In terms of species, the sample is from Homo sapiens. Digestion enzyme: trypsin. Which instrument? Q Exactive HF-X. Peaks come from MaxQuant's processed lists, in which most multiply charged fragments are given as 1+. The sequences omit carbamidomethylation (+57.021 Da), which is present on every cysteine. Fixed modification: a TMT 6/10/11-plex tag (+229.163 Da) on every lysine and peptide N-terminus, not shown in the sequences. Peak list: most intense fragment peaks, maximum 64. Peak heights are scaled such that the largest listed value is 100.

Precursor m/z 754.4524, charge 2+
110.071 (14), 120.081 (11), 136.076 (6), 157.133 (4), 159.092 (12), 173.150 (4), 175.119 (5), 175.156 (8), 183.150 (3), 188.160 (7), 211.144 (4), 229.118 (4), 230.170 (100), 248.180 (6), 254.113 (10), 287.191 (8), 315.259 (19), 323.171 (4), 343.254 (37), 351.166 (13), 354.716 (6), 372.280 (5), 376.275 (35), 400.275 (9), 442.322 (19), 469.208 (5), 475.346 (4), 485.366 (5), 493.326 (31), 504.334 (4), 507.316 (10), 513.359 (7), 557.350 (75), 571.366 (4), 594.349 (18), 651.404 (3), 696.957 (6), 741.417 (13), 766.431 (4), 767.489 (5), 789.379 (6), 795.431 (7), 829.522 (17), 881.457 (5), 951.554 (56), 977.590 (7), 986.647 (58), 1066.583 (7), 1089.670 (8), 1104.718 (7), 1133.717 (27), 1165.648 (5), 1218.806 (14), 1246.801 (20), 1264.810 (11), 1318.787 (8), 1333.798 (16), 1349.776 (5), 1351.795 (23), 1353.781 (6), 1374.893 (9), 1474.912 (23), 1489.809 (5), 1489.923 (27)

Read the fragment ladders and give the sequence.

Neutral mass 1506.890 Da (precursor m/z 754.4524, 2+).

Take water plus a proton (19.018) as the start and read the y series from the C-terminus:
y1 376.275: +357.257 = K(+229.16)
y2 507.316: +131.041 = M
y3 594.349: +87.033 = S
y4 741.417: +147.068 = F
y6 951.554: +210.137 = possibly L/I + P (order not shown)
y7 1066.583: +115.029 = D
y8 1165.648: +99.065 = V
From the last y ion to the whole peptide (MH+): 342.25 = L/I with the terminal +229.16

From a start of one proton (1.007), the b ions read from the N-terminal end:
b1 343.254: +342.247 = L/I with the terminal +229.16
b2 442.322: +99.068 = V
b3 557.350: +115.028 = D
b5 767.489: +210.139 = possibly L/I + P (order not shown)

Combined: LVD(210.139 Da)FSMK. These steps give only the mass of each gap. Read L as L or I.

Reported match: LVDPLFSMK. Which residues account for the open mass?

210.139 = PL (calculated 210.137)
Whole peptide: calculated 1506.889 Da, measured 1506.890.

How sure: 0.99
Peak annotations: 230.17 [intact tag] | 557.35 [b3] | 951.55 [y6] | 343.25 [b1] | 376.28 [y1] | 315.26 [a1] | 442.32 [b2] | 594.35 [y3] | 741.42 [y4] | 120.08 [imm F] | 507.32 [y2] | 1066.58 [y7] | 767.49 [b5] | 1165.65 [y8]